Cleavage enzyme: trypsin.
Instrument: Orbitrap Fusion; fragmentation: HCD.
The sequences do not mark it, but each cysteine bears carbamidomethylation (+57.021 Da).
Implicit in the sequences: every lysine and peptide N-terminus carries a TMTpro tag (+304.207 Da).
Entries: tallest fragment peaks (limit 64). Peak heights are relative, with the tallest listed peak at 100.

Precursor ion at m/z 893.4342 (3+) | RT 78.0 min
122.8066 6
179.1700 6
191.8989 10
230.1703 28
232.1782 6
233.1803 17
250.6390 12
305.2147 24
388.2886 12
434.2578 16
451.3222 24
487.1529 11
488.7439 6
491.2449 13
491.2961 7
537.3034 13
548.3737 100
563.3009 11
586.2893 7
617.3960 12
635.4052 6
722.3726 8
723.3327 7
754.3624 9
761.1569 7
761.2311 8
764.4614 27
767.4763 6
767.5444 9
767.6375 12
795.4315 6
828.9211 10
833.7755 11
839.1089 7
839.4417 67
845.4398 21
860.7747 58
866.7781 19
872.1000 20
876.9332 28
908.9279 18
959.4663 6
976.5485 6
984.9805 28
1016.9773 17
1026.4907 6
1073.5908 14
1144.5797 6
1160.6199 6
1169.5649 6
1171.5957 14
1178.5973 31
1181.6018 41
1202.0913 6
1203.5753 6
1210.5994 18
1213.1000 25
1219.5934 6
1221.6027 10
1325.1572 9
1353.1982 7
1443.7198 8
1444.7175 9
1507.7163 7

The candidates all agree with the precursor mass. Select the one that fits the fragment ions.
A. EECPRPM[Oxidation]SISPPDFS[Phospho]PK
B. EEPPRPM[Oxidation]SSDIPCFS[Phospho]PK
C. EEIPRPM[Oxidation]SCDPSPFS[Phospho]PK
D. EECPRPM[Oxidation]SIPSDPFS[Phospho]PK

A, sequence EECPRPM[Oxidation]SISPPDFS[Phospho]PK.

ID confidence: 99%
Assignments: 451.3222 y1+, 548.3737 y2+, 586.2893 y7++, 434.2578 b1+, 563.3009 b2+, 723.3327 b3+, 488.7439 b5++, 1507.7163 b10+, 754.3624 b10++, 908.9279 b13++, 617.3960 y3-H3PO4+, 764.4614 y4-H3PO4+, 976.5485 y6-H3PO4+, 1073.5908 y7-H3PO4+, 537.3034 y7-H3PO4++, 1160.6199 y8-H3PO4+, 959.4663 b5-NH3+, 1443.7198 b10-CH4SO+, 1016.9773 b15-H3PO4++, 860.7747 precursor-H3PO4+++, 872.1000 precursor-CH4SO+++, 305.2147 tag ion, 1444.7175 b10-CH4SO+ isotope